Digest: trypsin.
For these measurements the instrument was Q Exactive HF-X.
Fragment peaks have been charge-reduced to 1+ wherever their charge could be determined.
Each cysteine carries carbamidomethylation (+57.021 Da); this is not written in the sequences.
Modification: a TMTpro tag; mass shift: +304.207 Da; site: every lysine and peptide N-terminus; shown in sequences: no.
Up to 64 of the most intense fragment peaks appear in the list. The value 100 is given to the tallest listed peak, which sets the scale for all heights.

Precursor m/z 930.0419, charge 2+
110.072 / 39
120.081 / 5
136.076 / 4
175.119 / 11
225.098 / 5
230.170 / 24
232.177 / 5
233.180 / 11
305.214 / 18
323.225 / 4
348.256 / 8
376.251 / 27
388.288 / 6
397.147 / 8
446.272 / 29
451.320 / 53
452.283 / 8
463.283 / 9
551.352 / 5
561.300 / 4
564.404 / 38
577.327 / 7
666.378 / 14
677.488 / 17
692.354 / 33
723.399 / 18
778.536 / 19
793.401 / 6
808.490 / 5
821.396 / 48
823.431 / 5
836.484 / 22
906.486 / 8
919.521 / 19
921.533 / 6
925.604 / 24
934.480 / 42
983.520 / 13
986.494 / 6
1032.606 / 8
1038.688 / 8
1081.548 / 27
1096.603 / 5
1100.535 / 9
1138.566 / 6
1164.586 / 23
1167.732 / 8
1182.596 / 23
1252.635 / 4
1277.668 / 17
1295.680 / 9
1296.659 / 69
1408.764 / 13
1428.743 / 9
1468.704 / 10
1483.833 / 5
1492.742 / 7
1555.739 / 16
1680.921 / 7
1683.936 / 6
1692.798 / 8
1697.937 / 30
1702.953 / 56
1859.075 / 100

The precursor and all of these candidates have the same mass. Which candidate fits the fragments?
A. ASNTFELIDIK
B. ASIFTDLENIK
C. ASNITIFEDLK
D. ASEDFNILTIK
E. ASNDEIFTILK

E
Matching b and y ions: 8 for A, 7 for B, 8 for C, 9 for D and 18 for E.

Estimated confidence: very high, 99%
Annotation:
ion	m/z
immonium F	120.081
intact tag	305.214
a1	348.256
b1	376.251
y1	451.320
b2	463.283
y2	564.404
b3	577.327
y3	677.488
b4	692.354
y4	778.536
a5	793.401
b5	821.396
a6	906.486
precursor-17^2	921.533
y5	925.604
b6	934.480
y6	1038.688
b7	1081.548
b8-18	1164.586
y7	1167.732
b8	1182.596
b9-18	1277.668
b9	1295.680
b10	1408.764
y10	1483.833
precursor	1859.075